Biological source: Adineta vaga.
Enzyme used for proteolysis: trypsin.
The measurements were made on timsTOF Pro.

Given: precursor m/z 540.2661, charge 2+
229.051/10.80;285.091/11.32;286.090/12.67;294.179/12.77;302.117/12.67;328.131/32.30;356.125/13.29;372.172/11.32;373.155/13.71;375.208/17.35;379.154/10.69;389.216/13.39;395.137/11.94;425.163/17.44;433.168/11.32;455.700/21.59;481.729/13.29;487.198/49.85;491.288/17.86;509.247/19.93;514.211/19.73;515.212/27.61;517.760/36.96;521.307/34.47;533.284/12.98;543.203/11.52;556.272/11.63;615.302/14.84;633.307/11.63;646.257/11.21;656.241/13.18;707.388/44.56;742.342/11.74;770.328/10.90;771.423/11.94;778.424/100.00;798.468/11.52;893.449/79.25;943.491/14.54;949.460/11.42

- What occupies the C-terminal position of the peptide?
  K, that is, lysine.

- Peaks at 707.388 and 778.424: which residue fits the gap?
  That is a gap of 71.036, so it matches alanine (A) (residue mass 71.037).

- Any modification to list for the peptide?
  No reportable modification.

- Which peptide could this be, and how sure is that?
  WDAWNLFK
Estimated probability: 99%
Lower-ranked matches: none in contention

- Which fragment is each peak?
  294.179 → y2 +FK
521.307 → y4 +NL
707.388 → y5 +W
778.424 → y6 +A
893.449 → y7 +D
302.117 → b2 +WD
373.155 → b3 +A
656.241 → b5-NH3

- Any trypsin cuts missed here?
  Count: 0.